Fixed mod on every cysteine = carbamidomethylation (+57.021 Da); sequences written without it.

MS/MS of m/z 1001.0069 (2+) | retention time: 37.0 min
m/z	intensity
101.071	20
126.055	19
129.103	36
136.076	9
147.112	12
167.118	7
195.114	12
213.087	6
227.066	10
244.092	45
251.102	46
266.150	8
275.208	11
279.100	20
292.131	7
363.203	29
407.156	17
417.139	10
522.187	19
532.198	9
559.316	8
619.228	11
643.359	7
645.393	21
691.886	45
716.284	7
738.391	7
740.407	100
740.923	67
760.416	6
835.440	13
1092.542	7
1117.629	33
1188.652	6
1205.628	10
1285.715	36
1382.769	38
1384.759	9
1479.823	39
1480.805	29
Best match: DYQDPPPAPFIDGAELKK (0.99)
PTMs: none
Elemental formula: C92H137N21O29
Calculated mass: 1999.9891 Da
Precursor mass error: +5.1 ppm
Explained intensity: 78%
Bonds covered: 11 of 17
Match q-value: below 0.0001
Observed mass: 1999.999 Da
Order not fixed by the main ion series: D1-Y2, P9-I11, G13-L16
Assigned peaks:
| m/z | ion |
|---|---|
| 147.112 | y1 |
| 275.208 | y2 |
| 645.393 | y6 |
| 760.416 | y7 |
| 1117.629 | y10 |
| 559.316 | y10^2 |
| 1188.652 | y11 |
| 1285.715 | y12 |
| 643.359 | y12^2 |
| 1382.769 | y13 |
| 691.886 | y13^2 |
| 1479.823 | y14 |
| 740.407 | y14^2 |
| 279.100 | b2 |
| 407.156 | b3 |
| 522.187 | b4 |
| 619.228 | b5 |
| 716.284 | b6 |
| 129.103 | y1-18 |
| 251.102 | a2 |
| 167.118 | int. PP-28 |
| 195.114 | int. PP |
| 213.087 | int. DP |
| 244.092 | int. QD |
| 266.150 | int. PPA |
| 292.131 | int. YQ |
| 363.203 | int. PPPA |
| 101.071 | Q immonium |
| 136.076 | Y immonium |

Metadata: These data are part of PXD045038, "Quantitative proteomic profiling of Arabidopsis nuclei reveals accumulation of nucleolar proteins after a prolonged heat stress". Material from Arabidopsis thaliana was analysed. The study asks how heat stress changes the nuclear proteome of Arabidopsis seedlings. Nuclei were isolated from 15-day-old Col-0 seedlings at 22 °C, after 37 °C for 4 h or 24 h, and after 24 h recovery at 22 °C, with three biological replicates each, and analysed by label-free quantification. The peptides come from proteins digested with trypsin. Source instrument: Q Exactive Plus.